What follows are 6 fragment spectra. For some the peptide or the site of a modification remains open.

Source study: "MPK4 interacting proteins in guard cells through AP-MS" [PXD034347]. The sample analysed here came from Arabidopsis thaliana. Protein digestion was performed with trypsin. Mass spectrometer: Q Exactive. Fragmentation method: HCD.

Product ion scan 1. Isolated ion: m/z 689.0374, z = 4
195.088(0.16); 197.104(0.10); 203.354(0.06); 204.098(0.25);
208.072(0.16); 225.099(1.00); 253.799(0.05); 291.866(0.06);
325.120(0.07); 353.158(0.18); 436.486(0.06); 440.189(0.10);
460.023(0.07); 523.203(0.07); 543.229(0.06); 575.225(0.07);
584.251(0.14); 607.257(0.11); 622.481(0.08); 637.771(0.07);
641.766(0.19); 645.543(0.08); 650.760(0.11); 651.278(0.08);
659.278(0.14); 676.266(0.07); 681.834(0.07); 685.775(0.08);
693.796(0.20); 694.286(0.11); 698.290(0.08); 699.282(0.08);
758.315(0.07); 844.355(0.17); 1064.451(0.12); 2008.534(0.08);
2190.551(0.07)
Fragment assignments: y2 at 204.098, y7 at 659.278, y9 at 844.355, b2 at 225.099, b3 at 353.158, b4 at 440.189, b12^2 at 607.257, b14^2 at 694.286, b15^2 at 758.315, b13-H2O^2 at 641.766, b14-NH3^2 at 685.775, a2 at 197.104, int(HG) at 195.088
Assignment: SHQSSYGQHGSGSSQSSGYGQHGSSSGQ
How sure: 0.90
Modifications: none
Precursor neutral mass: 2752.120 Da
Order not fixed by the main ion series: S1-H2, S5-G12, S16-Y19, G20-Q21, H22-S26, G27-Q28

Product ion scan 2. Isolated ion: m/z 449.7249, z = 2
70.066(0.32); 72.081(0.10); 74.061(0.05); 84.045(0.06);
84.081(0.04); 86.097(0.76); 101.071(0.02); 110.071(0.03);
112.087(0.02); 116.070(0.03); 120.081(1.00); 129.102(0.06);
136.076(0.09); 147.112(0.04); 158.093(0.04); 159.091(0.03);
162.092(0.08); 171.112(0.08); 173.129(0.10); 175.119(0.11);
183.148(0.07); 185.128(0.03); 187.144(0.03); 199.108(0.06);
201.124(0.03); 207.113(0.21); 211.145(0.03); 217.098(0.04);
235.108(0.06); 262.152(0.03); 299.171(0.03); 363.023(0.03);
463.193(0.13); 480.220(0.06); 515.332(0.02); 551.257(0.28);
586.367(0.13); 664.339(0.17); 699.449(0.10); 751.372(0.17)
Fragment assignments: y1 at 175.119, y2 at 262.152, y3 at 480.220, y4 at 551.257, y5 at 664.339, y6 at 751.372, b2 at 235.108, y1-NH3 at 158.093, y3-NH3 at 463.193, b2-H2O at 217.098, a2 at 207.113, int(SI-CO) at 173.129, int(IA) at 185.128, int(SI) at 201.124, imm L/I at 86.097, imm R-NH3 at 112.087, imm F at 120.081, imm W at 159.091
Assignment: FSIAW[Dioxidation]SR
How sure: 0.75
Other candidates: FSLAW[Dioxidation]SR (prob. 0.15)
These differ only by I and L, which have the same mass.
Precursor neutral mass: 897.435 Da

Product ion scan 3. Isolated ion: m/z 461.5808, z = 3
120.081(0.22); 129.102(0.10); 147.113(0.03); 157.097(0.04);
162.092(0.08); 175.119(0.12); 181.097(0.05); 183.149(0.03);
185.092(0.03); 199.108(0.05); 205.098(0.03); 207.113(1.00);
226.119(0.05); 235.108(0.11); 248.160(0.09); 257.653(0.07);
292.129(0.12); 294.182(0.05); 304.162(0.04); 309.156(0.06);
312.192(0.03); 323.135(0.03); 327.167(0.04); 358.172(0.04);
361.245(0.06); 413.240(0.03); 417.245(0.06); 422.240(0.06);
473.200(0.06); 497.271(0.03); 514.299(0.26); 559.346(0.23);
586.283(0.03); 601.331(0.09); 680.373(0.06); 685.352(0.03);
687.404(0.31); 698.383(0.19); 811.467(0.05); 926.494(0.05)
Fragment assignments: y1 at 175.119, y2 at 304.162, y3 at 417.245, y4 at 514.299, y4^2 at 257.653, y5 at 601.331, y6 at 698.383, y7 at 811.467, y8 at 926.494, b6 at 685.352, y4-NH3 at 497.271, y6-H2O at 680.373, int(N[Deamidated]NK) at 358.172, int(N[Deamidated]NKD) at 473.200
Assignment: VN[Deamidated]NKDLPSPIER
How sure: 0.55
Other candidates: VNN[Deamidated]KDLPSPIER (prob. 0.45)
Localization is not certain.
Precursor neutral mass: 1381.721 Da

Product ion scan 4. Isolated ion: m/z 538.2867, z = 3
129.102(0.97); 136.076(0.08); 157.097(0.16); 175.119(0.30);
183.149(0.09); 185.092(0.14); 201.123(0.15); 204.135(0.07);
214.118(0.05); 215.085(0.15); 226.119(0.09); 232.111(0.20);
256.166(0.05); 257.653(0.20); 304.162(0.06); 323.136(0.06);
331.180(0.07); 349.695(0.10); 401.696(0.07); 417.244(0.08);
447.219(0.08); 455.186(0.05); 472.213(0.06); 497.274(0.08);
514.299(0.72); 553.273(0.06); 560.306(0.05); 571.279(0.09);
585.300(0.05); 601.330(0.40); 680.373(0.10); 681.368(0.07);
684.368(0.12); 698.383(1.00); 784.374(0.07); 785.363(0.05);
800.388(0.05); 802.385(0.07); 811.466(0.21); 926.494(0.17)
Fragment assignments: y1 at 175.119, y2 at 304.162, y3 at 417.244, y4 at 514.299, y4^2 at 257.653, y5 at 601.330, y6 at 698.383, y6^2 at 349.695, y7 at 811.466, y8 at 926.494, b2 at 232.111, b3 at 331.180, b7 at 802.385, b7^2 at 401.696, y4-NH3 at 497.274, y6-H2O at 680.373, b2-NH3 at 215.085, b7-H2O at 784.374, b7-NH3 at 785.363, int(PS-CO) at 157.097, int(PS) at 185.092, int(VN) at 214.118, int(NNKD) at 472.213
Assignment: CKVNNKDLPSPIER
How sure: 0.98
Modifications: none
Precursor neutral mass: 1611.838 Da
Order not fixed by the main ion series: C1-K2, N4-K6

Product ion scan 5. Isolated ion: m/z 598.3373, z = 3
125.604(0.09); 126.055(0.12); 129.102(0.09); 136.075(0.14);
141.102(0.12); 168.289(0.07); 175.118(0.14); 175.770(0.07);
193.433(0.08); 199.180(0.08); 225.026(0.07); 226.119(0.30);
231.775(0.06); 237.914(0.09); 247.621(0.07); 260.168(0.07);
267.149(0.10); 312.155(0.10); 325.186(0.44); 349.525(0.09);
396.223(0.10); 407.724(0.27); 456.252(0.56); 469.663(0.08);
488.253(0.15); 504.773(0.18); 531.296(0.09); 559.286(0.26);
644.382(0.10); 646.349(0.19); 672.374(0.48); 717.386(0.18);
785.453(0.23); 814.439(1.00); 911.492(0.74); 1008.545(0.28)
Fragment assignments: y1 at 175.118, y5 at 646.349, y6 at 717.386, y7 at 814.439, y7^2 at 407.724, y8 at 911.492, y8^2 at 456.252, y9 at 1008.545, y9^2 at 504.773, b4 at 396.223, b5 at 559.286, b6 at 672.374, b7 at 785.453, a2 at 141.102, int(PQ) at 226.119, int(PAE[Methyl]) at 312.155, int(PQV) at 325.186, imm Y at 136.075
Assignment: APQVYILPPPAE[Methyl]QLSR
How sure: 0.85
Modifications: methylation on E12
Precursor neutral mass: 1791.990 Da
Order not fixed by the main ion series: A1-V4, E12-S15

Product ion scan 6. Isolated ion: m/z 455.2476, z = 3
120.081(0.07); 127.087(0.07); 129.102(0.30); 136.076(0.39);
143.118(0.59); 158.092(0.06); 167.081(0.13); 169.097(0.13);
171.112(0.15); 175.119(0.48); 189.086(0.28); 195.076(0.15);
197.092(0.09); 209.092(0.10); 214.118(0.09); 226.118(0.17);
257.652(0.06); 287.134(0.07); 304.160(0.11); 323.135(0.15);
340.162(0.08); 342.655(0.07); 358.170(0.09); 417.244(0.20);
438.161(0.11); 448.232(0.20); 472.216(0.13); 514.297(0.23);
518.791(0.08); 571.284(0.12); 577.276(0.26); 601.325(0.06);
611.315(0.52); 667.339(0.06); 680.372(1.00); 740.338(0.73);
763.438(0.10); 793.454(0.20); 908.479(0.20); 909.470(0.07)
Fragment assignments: y1 at 175.119, y2 at 304.160, y3 at 417.244, y4 at 514.297, y4^2 at 257.652, y6 at 680.372, y7 at 793.454, y8 at 908.479, y9^2 at 518.791, b2 at 214.118, b5 at 571.284, y1-NH3 at 158.092, y2-NH3 at 287.134, b2-NH3 at 197.092, b6-NH3 at 667.339, int(NKD) at 358.170, int(NNKD) at 472.216
Assignment: VNNKDLPS[Dehydrated]PIER
How sure: 0.70
Precursor neutral mass: 1362.721 Da